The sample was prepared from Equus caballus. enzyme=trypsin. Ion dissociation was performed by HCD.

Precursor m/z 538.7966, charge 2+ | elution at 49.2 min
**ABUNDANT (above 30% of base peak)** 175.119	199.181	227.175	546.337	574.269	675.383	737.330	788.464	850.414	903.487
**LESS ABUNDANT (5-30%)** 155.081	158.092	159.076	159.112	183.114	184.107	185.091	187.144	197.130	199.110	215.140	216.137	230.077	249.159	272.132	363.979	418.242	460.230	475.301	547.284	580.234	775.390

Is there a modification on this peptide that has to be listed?
No, there is none to report.

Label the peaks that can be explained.
y1 = 175.119; y4 = 460.230; y5 = 574.269; y6 = 737.330; y7 = 850.414; b2 = 227.175; y1-NH3 = 158.092; y2-NH3 = 272.132; a2 = 199.181

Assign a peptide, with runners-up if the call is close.
LLIYNGNNR, probability 0.99
Probably co-isolated: AGTGVDNVDLEAATRK, 3+, precursor 539.61. Ions: y4 = 475.301; y5 = 546.337; y6 = 675.383; y7 = 788.464; y8 = 903.487